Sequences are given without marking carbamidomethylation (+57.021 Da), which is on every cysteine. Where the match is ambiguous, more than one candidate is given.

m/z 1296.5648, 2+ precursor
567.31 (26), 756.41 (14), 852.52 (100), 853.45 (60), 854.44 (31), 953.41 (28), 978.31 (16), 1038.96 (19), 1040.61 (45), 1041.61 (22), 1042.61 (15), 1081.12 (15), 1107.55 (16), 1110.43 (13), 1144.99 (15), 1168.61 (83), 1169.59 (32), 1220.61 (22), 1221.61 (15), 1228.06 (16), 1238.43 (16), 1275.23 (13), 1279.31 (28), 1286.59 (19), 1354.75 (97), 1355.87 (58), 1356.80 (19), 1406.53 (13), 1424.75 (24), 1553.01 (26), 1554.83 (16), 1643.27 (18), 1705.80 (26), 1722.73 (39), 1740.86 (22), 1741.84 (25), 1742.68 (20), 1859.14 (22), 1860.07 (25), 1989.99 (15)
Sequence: MMIAN(deam)ATGCSSIWGASTPSTPYCK (0.80) or something else (0.20)
Annotated peaks:
- 567.31: y4
- 852.52: y7
- 853.45: y7 isotope
- 953.41: y8
- 1040.61: y9
- 1041.61: y9 isotope
- 1107.55: b11-H2O
- 1168.61: y11
- 1169.59: y11 isotope
- 1220.61: b12-H2O
- 1354.75: y12
- 1355.87: y12 isotope
- 1424.75: b13
- 1554.83: y14
- 1740.86: b17
- 1741.84: b17 isotope

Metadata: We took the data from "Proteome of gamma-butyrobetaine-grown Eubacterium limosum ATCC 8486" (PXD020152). Taxon: Eubacterium limosum. Sample conditions: strain: ATCC 8486; genome: CP019962.1; material: cells; treatment: gamma-butyrobetaine as growth substrate; dose: 50 mM; medium: defined anaerobic low salt medium. Proteins were proteolysed with trypsin. Instrument: Orbitrap Fusion. The fragment scans are low resolution (about ±0.5 m/z).